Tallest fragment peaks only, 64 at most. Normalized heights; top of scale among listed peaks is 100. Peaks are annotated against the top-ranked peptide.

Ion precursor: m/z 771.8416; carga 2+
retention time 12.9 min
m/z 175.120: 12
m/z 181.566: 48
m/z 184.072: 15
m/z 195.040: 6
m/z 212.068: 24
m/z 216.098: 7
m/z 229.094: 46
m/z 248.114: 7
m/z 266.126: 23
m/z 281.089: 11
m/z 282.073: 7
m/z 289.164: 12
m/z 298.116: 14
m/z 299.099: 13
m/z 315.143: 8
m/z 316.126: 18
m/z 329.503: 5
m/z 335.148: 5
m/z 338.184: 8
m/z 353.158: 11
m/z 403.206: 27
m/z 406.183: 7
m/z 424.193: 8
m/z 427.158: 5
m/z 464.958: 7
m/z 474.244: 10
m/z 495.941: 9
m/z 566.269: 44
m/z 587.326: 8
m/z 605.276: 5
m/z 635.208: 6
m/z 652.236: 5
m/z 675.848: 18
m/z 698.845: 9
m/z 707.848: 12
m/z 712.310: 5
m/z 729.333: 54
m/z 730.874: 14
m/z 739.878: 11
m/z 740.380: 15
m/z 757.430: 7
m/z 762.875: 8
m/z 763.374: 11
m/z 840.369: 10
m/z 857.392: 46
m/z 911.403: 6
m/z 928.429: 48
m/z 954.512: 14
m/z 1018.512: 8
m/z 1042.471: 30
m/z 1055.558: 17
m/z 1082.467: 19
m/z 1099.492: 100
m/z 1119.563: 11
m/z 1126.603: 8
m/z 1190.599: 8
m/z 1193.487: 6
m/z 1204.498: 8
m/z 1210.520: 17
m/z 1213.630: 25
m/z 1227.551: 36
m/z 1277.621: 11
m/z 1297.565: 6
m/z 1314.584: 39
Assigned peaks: y1 (175.120), b2-17 (212.068), internal SQ (216.098), b2 (229.094), y2 (289.164), b3-18 (298.116), b3-17 (299.099), b3 (316.126), y3 (403.206), b4-17 (427.158), y4 (566.269), y5-17 (712.310), y5 (729.333), y6-17 (840.369), y6 (857.392), y7-17 (911.403), y7 (928.429), y8 (1042.471), y9-17 (1082.467), y9 (1099.492), y10-17 (1210.520), y10 (1227.551), y11-17 (1297.565), y11 (1314.584)
Peptide matches:
- NNSQGNAQYYNNR [secure]
PTMs: none; Molecular formula: C62H91N23O24; Monoisotopic mass: 1541.6607 Da; Matched intensity: 59%; Backbone bonds with an ion: 11 of 12; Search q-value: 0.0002; Source protein: Eukaryotic initiation factor 4F subunit p130 (TIF4632, P39936); Taxon: Saccharomyces cerevisiae; Precursor neutral mass: 1541.669 Da; Order not fixed by the main ion series: none

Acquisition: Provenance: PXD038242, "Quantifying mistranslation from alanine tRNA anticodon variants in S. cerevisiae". Sample from Saccharomyces cerevisiae. Conditions of this sample: material: cells; medium: medium lacking leucine and uracil. Proteolysis: trypsin. Peptides were fragmented with HCD and the spectra were recorded on Orbitrap Eclipse.